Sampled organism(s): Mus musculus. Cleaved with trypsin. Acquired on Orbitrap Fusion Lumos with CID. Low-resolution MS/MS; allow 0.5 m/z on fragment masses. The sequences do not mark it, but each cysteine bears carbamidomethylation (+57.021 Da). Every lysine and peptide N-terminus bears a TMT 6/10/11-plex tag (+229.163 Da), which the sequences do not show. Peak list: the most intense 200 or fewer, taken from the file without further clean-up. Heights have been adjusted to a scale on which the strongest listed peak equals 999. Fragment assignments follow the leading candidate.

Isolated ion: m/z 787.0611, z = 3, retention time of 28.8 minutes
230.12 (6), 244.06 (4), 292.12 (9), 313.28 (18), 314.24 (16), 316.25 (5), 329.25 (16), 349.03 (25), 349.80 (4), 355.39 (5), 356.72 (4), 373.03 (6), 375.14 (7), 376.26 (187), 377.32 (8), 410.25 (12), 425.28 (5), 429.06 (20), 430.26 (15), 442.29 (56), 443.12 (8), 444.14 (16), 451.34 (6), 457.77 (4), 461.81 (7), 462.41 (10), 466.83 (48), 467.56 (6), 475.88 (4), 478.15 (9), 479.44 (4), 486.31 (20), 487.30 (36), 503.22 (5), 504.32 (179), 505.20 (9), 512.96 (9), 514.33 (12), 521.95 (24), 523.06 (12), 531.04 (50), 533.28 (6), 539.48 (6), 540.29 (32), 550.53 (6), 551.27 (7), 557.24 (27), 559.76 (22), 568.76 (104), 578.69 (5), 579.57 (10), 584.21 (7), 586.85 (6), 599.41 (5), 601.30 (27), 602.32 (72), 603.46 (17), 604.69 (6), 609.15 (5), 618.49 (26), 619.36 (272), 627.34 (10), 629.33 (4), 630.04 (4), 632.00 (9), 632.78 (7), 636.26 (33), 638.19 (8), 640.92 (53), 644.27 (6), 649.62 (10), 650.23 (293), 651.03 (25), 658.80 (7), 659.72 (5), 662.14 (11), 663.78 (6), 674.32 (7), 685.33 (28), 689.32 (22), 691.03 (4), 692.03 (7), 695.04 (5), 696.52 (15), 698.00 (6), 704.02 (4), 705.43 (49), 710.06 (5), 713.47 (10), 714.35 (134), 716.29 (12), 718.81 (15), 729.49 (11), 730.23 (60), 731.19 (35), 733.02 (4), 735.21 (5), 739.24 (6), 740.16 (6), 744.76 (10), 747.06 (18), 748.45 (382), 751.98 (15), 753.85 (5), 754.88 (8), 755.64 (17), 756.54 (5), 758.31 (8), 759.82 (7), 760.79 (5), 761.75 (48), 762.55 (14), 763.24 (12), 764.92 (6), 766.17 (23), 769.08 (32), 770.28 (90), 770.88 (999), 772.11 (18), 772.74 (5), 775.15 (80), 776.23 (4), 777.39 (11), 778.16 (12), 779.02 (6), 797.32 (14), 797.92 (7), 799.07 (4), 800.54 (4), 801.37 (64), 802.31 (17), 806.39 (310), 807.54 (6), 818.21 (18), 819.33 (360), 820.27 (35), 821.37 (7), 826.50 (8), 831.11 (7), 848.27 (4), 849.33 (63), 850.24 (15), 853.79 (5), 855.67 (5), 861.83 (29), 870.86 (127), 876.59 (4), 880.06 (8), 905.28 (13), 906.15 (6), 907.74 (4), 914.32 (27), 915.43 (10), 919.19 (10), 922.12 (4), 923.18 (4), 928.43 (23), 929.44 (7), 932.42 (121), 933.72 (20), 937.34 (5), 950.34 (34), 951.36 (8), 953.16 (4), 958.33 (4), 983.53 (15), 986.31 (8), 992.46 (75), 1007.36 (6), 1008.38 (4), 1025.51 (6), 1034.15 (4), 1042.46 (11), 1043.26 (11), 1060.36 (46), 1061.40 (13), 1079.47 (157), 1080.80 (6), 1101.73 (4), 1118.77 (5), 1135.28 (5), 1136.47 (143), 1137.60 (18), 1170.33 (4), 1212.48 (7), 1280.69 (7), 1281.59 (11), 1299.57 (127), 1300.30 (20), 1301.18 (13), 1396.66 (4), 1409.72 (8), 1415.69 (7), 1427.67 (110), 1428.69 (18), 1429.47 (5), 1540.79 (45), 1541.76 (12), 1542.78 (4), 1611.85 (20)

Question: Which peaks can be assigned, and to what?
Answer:
| m/z | ion |
|---|---|
| 376.26 | y1 +K |
| 504.32 | y2 +Q |
| 619.36 | y3 +D |
| 748.45 | y4 +E |
| 819.33 | y5 +A |
| 466.83 | y6 2+ +L |
| 640.92 | y9 2+ +GYQ |
| 442.29 | b2 +VI |
| 689.32 | b4 +CS |
| 849.33 | b5 +C |
| 950.34 | b6 +T |
| 1079.47 | b7 +E |
| 1136.47 | b8 +G |
| 568.76 | b8 2+ |
| 1299.57 | b9 +Y |
| 650.23 | b9 2+ |
| 1427.67 | b10 +Q |
| 714.35 | b10 2+ |
| 1540.79 | b11 +L |
| 770.88 | b11 2+ |
| 1611.85 | b12 +A |
| 806.39 | b12 2+ |
| 928.43 | b14 2+ +ED |
| 992.46 | b15 2+ +Q |
| 486.31 | y2-H2O |
| 487.30 | y2-NH3 |
| 601.30 | y3-H2O |
| 801.37 | y5-H2O |
| 559.76 | b8-H2O 2+ |
| 932.42 | y6 or b6-H2O |
| 377.32 | y1 M+1 |
| 443.12 | b2 M+1 |
| 505.20 | y2 M+1 |
| 802.31 | y5-H2O M+1 |
| 820.27 | y5 M+1 |
| 850.24 | b5 M+1 |
| 951.36 | b6 M+1 |
| 1137.60 | b8 M+1 |
| 1428.69 | b10 M+1 |
| 1541.76 | b11 M+1 |

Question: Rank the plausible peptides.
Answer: VICSCTEGYQLAEDQK
Estimated probability: 99%
Other possibilities: none found